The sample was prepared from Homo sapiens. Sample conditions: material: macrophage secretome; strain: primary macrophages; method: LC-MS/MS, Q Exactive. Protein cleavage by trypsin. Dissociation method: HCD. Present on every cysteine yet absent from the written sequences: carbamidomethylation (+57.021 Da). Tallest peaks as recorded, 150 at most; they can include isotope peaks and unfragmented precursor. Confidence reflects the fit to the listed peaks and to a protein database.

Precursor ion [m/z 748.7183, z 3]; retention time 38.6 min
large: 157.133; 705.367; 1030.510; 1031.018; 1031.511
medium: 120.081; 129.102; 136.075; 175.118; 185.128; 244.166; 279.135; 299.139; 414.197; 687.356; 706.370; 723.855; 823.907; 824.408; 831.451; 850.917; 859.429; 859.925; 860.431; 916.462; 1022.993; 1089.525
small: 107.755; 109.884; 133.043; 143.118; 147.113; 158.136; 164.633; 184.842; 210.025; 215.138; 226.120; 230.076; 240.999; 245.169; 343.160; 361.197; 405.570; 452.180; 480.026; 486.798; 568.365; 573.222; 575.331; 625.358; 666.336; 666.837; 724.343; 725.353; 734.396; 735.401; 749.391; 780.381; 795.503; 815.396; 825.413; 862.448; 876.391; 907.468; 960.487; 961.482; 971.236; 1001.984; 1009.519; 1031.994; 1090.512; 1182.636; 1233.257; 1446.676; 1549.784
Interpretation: ALGGDLASIN(+0.98)NKEEQQTIWR (confidence 0.80) or ALGGDLASINN(+0.98)KEEQQTIWR (confidence 0.15)
The doubt is over which residue is modified.
From protein: Macrophage mannose receptor 1 (MRC1, P22897)
Neutral mass: 2243.133 Da
Fragment ions (top candidate):
175.118 → y1
361.197 → y2
575.331 → y4
831.451 → y6
960.487 → y7
1089.525 → y8
666.336 → y10^2+
1446.676 → y11
723.855 → y11^2+
780.381 → y12^2+
823.907 → y13^2+
859.429 → y14^2+
1001.984 → y17^2+
1030.510 → y18^2+
185.128 → b2
414.197 → b5
815.396 → y13-NH3^2+
850.917 → y14-NH3^2+
907.468 → y15-NH3^2+
157.133 → a2
215.138 → TI internal
230.076 → N(+0.98)N internal
343.160 → IN(+0.98)N internal
158.136 → a2 isotope
666.837 → y10^2+ isotope
824.408 → y13^2+ isotope
859.925 → y14^2+ isotope
860.431 → y14^2+ 2nd isotope
961.482 → y7 isotope
1031.018 → y18^2+ isotope
1031.511 → y18^2+ 2nd isotope